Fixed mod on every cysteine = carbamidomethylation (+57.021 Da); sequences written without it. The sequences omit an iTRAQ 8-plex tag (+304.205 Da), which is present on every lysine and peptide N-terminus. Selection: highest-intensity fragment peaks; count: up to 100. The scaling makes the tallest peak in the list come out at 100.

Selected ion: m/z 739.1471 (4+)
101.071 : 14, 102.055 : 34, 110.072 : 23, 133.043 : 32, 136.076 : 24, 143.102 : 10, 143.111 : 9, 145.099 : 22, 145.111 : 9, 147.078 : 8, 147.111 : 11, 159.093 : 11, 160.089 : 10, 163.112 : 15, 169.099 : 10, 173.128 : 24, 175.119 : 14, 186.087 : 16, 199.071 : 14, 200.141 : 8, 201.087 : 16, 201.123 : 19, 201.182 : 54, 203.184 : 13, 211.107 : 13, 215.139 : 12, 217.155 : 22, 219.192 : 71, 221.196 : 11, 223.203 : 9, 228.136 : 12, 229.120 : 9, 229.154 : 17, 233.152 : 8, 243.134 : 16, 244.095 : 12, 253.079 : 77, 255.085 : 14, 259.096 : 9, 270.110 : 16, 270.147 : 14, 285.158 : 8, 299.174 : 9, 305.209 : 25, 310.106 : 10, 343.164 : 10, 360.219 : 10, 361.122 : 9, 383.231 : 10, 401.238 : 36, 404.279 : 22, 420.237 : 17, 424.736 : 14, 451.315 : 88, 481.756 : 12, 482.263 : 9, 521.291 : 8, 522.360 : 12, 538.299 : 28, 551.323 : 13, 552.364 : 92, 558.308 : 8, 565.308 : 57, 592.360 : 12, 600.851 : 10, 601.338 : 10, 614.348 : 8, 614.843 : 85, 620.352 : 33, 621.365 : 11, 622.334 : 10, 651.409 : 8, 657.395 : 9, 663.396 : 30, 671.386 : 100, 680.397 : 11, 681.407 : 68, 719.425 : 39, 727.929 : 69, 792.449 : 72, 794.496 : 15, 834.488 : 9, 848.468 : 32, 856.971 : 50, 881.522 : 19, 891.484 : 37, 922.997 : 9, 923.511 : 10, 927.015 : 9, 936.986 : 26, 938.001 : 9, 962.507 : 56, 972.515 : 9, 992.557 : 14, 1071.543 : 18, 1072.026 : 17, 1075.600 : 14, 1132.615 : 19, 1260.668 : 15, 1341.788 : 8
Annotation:
- 451.315: y1
- 552.364: y2
- 681.407: y3
- 794.496: y4
- 881.522: y5
- 404.279: b1
- 592.360: b3
- 834.488: b5
- 992.557: b7
- 565.308: b8^2+
- 614.843: b9^2+
- 671.386: b10^2+
- 727.929: b11^2+
- 792.449: b12^2+
- 856.971: b13^2+
- 936.986: b14^2+
- 972.515: b15^2+
- 663.396: y3-18
- 1071.543: b17-18^2+
- 102.055: imm E
- 110.072: imm H
- 133.043: imm C(cam)
Sequence: VSTIETGHVIIEECAESLETK [0.99]
Modifications: only the fixed ones; Error: +0.6 ppm; Share of listed intensity explained: 42%; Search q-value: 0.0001; Protein match: Talin-1 (C7M84_017128, A0A423SL60); Residues: 216-236; Organism: Penaeus vannamei; Neutral mass: 2952.559 Da; Peptide ends: one end was not made by the enzyme; Stretches of unproven order: S2-T3, I4-E5, T6-G7

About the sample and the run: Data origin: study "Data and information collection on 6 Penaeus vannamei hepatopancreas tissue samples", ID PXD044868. The sample was prepared from Penaeus vannamei. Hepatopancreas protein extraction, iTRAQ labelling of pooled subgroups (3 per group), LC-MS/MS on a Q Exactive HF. Recorded for this sample: material: hepatopancreas; treatment: white spot syndrome virus infection; time: 12 h post infection. Protease for the digest: trypsin. The instrument used was Q Exactive HF.